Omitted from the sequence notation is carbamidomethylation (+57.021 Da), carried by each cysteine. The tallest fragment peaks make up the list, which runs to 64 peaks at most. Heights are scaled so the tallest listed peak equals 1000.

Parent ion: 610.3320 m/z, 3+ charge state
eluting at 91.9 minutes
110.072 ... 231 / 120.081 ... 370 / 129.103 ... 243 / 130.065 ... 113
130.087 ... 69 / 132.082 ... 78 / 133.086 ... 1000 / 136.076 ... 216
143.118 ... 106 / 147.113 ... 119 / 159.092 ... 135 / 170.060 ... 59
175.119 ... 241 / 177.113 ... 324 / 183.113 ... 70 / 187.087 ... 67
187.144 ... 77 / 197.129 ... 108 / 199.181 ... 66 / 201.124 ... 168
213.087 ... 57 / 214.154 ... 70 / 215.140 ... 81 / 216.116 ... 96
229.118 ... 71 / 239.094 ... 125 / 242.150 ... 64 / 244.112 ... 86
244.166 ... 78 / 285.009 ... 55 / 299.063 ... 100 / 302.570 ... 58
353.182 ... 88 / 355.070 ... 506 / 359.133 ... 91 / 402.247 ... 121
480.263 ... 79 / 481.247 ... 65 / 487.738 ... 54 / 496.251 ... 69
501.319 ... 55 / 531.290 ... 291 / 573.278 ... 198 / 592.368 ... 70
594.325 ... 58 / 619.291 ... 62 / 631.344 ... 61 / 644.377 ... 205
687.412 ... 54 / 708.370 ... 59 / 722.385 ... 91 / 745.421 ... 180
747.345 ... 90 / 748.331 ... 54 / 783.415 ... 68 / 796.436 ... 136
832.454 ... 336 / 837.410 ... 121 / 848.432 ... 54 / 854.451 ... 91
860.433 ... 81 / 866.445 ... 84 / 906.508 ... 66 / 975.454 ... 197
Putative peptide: QLQQIDGTLSTIEVQR
Estimated probability: 0.90
Modified residues: none | Calculated monoisotopic mass: 1827.9690 Da | Bond coverage: 7 of 15 | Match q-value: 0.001 | Residues the ladder does not order: Q1-L2, Q3-L9, V14-Q15
Fragment assignments:
110.072 ... 231 n/a / 120.081 ... 370 n/a / 129.103 ... 243 n/a / 130.065 ... 113 n/a
130.087 ... 69 n/a / 132.082 ... 78 n/a / 133.086 ... 1000 n/a / 136.076 ... 216 n/a
143.118 ... 106 n/a / 147.113 ... 119 n/a / 159.092 ... 135 n/a / 170.060 ... 59 n/a
175.119 ... 241 y1 / 177.113 ... 324 n/a / 183.113 ... 70 n/a / 187.087 ... 67 n/a
187.144 ... 77 n/a / 197.129 ... 108 n/a / 199.181 ... 66 n/a / 201.124 ... 168 n/a
213.087 ... 57 n/a / 214.154 ... 70 a2 / 215.140 ... 81 n/a / 216.116 ... 96 n/a
229.118 ... 71 n/a / 239.094 ... 125 n/a / 242.150 ... 64 b2 / 244.112 ... 86 n/a
244.166 ... 78 n/a / 285.009 ... 55 n/a / 299.063 ... 100 n/a / 302.570 ... 58 n/a
353.182 ... 88 b3-NH3 / 355.070 ... 506 n/a / 359.133 ... 91 n/a / 402.247 ... 121 y3
480.263 ... 79 b4-H2O / 481.247 ... 65 n/a / 487.738 ... 54 n/a / 496.251 ... 69 n/a
501.319 ... 55 n/a / 531.290 ... 291 y4 / 573.278 ... 198 n/a / 592.368 ... 70 n/a
594.325 ... 58 b5-NH3 / 619.291 ... 62 n/a / 631.344 ... 61 n/a / 644.377 ... 205 y5
687.412 ... 54 n/a / 708.370 ... 59 b6-H2O / 722.385 ... 91 n/a / 745.421 ... 180 y6
747.345 ... 90 n/a / 748.331 ... 54 n/a / 783.415 ... 68 n/a / 796.436 ... 136 n/a
832.454 ... 336 y7 / 837.410 ... 121 n/a / 848.432 ... 54 n/a / 854.451 ... 91 n/a
860.433 ... 81 n/a / 866.445 ... 84 b8-H2O / 906.508 ... 66 n/a / 975.454 ... 197 n/a

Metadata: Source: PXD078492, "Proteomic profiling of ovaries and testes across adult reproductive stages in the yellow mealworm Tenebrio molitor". Organism: Tenebrio molitor. The sample: material: ovary; time: 1 days post-eclosion. The digest was prepared with trypsin. Acquisition: HCD on Q Exactive HF.